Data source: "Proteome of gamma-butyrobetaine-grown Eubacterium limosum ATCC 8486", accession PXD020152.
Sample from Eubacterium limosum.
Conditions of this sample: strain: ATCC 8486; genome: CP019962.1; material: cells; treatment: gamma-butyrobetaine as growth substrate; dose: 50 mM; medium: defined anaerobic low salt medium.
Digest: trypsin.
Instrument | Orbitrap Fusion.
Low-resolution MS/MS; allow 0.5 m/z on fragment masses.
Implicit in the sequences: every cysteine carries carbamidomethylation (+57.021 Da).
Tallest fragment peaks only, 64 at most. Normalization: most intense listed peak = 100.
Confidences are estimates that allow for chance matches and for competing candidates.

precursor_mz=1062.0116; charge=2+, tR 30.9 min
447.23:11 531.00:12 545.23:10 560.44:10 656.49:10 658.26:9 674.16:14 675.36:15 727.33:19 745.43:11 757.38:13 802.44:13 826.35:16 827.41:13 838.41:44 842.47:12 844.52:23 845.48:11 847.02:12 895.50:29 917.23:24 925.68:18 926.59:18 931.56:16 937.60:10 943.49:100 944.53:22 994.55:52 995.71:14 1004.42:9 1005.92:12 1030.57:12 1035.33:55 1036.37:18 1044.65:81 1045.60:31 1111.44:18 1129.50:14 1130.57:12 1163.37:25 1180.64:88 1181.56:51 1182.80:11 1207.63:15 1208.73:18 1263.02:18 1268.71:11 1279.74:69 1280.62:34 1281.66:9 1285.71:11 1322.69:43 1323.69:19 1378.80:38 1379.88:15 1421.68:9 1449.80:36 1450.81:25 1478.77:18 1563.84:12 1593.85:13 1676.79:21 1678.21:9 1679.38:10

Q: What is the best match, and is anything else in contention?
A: SVEETQAVVDAGVYDLGENK
Probability correct: 99%
Alternatives: none found

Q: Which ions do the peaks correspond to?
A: 943.49 b9, 1180.64 y11, 1279.74 y12, 994.55 y9, 1181.56 y11 iso1, 838.41 y7, 1378.80 y13, 1449.80 y14, 1280.62 y12 iso1, 1450.81 y14 iso1, 844.52 b8, 944.53 b9 iso1, 1676.79 b16, 727.33 b7-H2O, 675.36 y6, 1379.88 y13 iso1, 995.71 y9 iso1, 1129.50 b11, 1030.57 a10, 1563.84 b15, 1130.57 b11 iso1, 845.48 b8 iso1, 447.23 y4, 1285.71 b13, 1268.71 b13-NH3, 745.43 b7, 937.60 y8, 560.44 y5